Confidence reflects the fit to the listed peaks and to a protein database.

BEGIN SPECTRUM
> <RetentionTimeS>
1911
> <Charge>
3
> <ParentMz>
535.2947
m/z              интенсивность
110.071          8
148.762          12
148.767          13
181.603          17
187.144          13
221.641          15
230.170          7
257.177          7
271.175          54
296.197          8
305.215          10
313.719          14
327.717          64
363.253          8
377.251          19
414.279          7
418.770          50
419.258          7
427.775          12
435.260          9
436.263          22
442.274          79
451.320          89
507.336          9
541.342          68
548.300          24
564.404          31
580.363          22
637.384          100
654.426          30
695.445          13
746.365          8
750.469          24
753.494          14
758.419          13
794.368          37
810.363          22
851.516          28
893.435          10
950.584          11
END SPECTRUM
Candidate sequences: {"[TMTpro]-NEMDVM[Oxidation]IK[TMTpro]": 0.60, "[TMTpro]-NEM[Oxidation]DVMIK[TMTpro]": 0.40}
Too few site-determining ions to place the modification firmly.
Species: Mus musculus
Annotation under the best match:
mz,ion
305.215,tag ion
419.258,b1
451.320,y1
548.300,b2
564.404,y2
794.368,b4
893.435,b5

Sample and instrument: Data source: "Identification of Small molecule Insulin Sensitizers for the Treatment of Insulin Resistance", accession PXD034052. Taxonomy: Mus musculus. The sample: multiplex: pooled TMTpro-16plex channels of mixed experimental conditions. The digestion used trypsin. Instrument: Orbitrap Eclipse; fragmentation: HCD.